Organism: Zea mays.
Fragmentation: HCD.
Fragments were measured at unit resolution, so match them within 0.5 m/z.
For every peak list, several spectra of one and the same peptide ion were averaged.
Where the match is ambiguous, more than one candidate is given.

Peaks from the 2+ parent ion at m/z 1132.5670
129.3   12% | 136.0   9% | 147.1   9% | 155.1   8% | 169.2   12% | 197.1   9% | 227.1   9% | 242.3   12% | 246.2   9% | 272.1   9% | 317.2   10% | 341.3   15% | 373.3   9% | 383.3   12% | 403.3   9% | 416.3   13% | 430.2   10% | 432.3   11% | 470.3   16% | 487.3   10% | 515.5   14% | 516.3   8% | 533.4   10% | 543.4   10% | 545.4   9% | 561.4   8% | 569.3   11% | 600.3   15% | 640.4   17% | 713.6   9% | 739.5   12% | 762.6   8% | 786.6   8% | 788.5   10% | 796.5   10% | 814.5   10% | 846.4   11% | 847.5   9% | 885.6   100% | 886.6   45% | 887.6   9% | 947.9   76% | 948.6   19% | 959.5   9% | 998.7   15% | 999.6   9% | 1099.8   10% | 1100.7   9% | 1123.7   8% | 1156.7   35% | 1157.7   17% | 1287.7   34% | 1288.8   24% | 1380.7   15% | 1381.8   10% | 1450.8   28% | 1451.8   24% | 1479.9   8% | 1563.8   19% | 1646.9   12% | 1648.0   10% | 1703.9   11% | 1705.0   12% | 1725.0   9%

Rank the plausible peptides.
1) LGEGGFGPVYMGTLPGGEEVAVK: 99%

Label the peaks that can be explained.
{"immonium Y": 136.0, "y1+": 147.1, "y2+": 246.2, "a3+": 272.1, "y3+": 317.2, "y4+": 416.3, "a6+": 533.4, "b6-H2O+": 543.4, "y5+": 545.4, "b6+": 561.4, "b7-H2O+": 600.3, "a9+": 786.6, "y8+": 788.5, "b9-H2O+": 796.5, "b9+": 814.5, "y9+": 885.6, "y9+ iso1": 886.6, "b10-H2O+": 959.5, "y10+": 998.7, "y10+ iso1": 999.6, "y11+": 1099.8, "precursor-H2O++": 1123.7, "y12+": 1156.7, "y12+ iso1": 1157.7, "y13+": 1287.7, "y13+ iso1": 1288.8, "y14+": 1450.8, "y14+ iso1": 1451.8, "y16+": 1646.9, "y16+ iso1": 1648.0, "y17+": 1703.9, "y17+ iso1": 1705.0}